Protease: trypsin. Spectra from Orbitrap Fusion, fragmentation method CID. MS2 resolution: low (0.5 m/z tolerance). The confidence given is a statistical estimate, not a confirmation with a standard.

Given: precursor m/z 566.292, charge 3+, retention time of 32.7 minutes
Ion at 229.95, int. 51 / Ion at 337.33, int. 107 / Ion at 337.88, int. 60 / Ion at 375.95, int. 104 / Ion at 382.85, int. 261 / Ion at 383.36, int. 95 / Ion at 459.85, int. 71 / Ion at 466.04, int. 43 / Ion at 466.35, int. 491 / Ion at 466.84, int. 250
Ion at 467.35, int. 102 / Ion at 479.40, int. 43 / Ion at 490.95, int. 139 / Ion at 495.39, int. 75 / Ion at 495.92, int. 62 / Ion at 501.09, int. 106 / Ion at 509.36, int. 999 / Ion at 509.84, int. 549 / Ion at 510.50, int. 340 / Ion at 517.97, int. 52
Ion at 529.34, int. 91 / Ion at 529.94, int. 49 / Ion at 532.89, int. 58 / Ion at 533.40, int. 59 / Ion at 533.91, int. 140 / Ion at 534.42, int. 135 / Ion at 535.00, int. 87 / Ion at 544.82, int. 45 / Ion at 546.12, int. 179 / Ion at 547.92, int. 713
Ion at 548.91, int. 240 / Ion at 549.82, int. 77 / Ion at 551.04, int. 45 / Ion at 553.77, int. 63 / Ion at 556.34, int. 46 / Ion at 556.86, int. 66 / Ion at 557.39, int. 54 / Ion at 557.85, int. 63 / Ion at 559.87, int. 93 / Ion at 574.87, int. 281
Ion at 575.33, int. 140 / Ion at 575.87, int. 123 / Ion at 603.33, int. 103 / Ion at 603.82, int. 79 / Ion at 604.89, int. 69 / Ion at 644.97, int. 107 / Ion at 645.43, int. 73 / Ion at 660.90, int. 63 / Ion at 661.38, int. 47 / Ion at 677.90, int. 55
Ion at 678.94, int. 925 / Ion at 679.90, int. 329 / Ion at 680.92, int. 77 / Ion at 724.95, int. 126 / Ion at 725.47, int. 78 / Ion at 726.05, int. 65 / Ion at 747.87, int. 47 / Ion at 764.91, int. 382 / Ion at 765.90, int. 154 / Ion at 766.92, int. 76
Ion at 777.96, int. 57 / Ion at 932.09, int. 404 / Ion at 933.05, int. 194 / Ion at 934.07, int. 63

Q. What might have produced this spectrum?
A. {"C(cam)SC(cam)K(tmt)PGVMGDK(tmt)": 0.99}

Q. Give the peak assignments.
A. 375.95 = y1, 382.85 = b4++, 459.85 = b6++, 466.35 = y7++, 490.95 = y2, 509.36 = b7++, 529.94 = y3-H2O, 547.92 = y3, 548.91 = y3 isotope, 574.87 = b8++, 603.33 = b9++, 644.97 = y8++, 678.94 = y4, 679.90 = y4 isotope, 724.95 = y9++, 764.91 = b4, 765.90 = b4 isotope, 777.96 = y5, 932.09 = y7, 933.05 = y7 isotope

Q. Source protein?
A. Laminin subunit gamma-1 (LAMC1, P11047), residues 416 to 426.